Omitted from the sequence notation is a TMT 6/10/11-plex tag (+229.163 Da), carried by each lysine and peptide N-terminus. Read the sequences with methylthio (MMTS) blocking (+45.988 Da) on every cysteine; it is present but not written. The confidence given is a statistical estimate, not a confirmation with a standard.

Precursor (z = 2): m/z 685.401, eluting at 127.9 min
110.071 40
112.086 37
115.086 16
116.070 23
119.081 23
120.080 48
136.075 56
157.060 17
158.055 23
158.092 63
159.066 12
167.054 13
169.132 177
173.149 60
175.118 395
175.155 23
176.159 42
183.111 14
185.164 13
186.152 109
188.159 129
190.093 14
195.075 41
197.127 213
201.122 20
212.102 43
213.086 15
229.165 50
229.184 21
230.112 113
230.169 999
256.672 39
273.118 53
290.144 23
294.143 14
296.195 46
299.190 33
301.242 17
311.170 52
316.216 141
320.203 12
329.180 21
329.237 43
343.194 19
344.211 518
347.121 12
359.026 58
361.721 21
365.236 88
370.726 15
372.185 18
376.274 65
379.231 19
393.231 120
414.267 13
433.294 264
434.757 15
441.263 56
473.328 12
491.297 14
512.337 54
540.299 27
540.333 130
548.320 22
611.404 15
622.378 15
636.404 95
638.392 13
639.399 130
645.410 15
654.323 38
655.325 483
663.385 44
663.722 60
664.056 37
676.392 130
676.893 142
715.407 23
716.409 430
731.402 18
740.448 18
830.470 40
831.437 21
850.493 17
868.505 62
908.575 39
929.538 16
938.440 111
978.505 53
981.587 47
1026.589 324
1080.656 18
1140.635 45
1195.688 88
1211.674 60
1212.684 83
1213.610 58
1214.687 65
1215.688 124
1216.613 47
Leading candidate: NPVVTQLVDR [almost certain, 99%]
Mods: only the fixed ones
Elemental formula: C57[13C]4H105N16[15N]O18
Intensity explained: 47%
Bond coverage: 9 of 9
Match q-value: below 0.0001
Neutral mass: 1368.787 Da
Peak annotations:
mz,ion
230.169,cleaved tag
344.211,b(1)
175.118,y(1)
1026.589,y(9)
676.893,precursor-NH3++
316.216,a(1)
540.333,b(3)
639.399,b(4)
676.392,precursor-H2O++
1195.688,b(9)
158.092,y(1)-NH3
868.505,b(6)
441.263,b(2)
512.337,a(3)
273.118,y(2)-NH3
311.170,int. VTQ-H2O
981.587,b(7)
296.195,int. PVV
830.470,y(7)
112.086,immonium R-NH3
290.144,y(2)
329.180,int. VTQ
343.194,int. TQL
740.448,b(5)
372.185,y(3)-NH3
1080.656,b(8)
731.402,y(6)
850.493,b(6)-H2O
929.538,y(8)
622.378,b(4)-NH3
611.404,a(4)

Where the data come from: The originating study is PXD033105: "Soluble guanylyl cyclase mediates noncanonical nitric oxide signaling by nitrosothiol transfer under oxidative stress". Species listed for the study: Mus musculus and Rattus norvegicus. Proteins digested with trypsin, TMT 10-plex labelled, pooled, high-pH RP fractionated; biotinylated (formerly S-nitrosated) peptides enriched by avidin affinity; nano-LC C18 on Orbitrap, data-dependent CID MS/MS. Protease: trypsin. Measurements were performed with Q Exactive HF as the instrument.